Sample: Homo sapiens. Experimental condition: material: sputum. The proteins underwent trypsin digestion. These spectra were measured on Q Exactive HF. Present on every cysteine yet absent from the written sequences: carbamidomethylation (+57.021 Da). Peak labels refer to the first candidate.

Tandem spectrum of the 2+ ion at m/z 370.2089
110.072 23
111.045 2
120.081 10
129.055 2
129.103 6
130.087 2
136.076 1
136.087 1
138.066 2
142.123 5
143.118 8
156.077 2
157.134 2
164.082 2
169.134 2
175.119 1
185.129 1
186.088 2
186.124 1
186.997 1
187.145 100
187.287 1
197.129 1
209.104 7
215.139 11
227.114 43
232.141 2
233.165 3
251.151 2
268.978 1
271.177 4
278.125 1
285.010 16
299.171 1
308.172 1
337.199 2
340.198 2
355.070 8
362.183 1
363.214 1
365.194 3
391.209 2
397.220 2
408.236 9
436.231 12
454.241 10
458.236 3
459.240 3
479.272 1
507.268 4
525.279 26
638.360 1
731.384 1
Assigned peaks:
| m/z | ion |
|---|---|
| 227.114 | y2 +HA |
| 340.198 | y3 +I |
| 397.220 | y4 +G |
| 454.241 | y5 +G |
| 525.279 | y6 +A |
| 638.360 | y7 +L |
| 215.139 | b2 +TL |
| 209.104 | y2-H2O |
| 197.129 | b2-H2O |
| 187.145 | a2 |
| 157.134 | int(LA-CO) |
| 185.129 | int(LA) |
| 186.088 | int(AGG) |
| 251.151 | int(IH) |
| 299.171 | int(LAGG) |
| 308.172 | int(GIH) |
| 365.194 | int(GGIH) |
| 110.072 | imm H |
Assignment: TLAGGIHA - confident
Modifications: none | Calculated mass: 738.4024 Da | Bonds covered: 6 of 7 | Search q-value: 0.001 | From protein: Cystatin-D (CST5, P28325) | Taxon: Homo sapiens | Measured neutral mass: 738.403 Da | Cleavage: one end was not made by the enzyme | Order not shown by the fragments: H7-A8